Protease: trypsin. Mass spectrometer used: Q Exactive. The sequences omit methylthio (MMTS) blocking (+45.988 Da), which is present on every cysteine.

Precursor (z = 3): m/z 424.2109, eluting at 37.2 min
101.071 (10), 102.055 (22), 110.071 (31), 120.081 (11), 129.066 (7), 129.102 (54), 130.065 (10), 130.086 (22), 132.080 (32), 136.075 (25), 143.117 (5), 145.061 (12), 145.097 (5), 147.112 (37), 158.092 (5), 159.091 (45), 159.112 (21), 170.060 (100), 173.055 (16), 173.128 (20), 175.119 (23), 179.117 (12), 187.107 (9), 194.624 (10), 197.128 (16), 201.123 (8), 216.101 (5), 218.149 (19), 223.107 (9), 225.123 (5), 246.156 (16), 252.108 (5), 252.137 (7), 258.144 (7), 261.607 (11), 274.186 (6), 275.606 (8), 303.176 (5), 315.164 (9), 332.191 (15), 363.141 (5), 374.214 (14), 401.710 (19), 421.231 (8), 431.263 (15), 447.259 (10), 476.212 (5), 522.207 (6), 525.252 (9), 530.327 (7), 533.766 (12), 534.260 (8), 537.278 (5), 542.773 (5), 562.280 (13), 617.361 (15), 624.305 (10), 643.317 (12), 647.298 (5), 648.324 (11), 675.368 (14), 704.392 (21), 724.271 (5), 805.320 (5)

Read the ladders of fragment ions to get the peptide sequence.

Neutral mass 1269.611 Da (precursor m/z 424.2109, 3+).

Beginning at water plus a proton (19.018), read the y ions from the C-terminus:
y1 147.112: +128.094 = K
y2 218.149: +71.037 = A
y3 332.191: +114.042 = N
y4 431.263: +99.072 = V
y5 530.327: +99.064 = V
y6 617.361: +87.034 = S
y7 704.392: +87.031 = S
Interval from the last y ion to the full peptide (MH+): 566.23 = a gap, not read here

So far the sequence reads [566.23 Da]SSVVNAK, with masses in place of the unread parts.

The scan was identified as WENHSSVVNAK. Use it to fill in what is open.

WENH accounts for the 566.23 gap (calc. 566.224).
The whole peptide comes to 1269.610 Da, against 1269.611 measured.

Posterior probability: 0.99
What each peak is: 102.055: imm(E), 110.071: imm(H), 129.102: y1-H2O, 130.086: y1-NH3, 147.112: y1, 159.091: imm(W), 201.123: y2-NH3, 218.149: y2, 275.606: b4-NH3 2+, 315.164: y3-NH3, 332.191: y3, 421.231: y8 2+, 431.263: y4, 530.327: y5, 533.766: y10-H2O 2+, 534.260: y10-NH3 2+, 542.773: y10 2+, 617.361: y6, 704.392: y7, 724.271: b6-NH3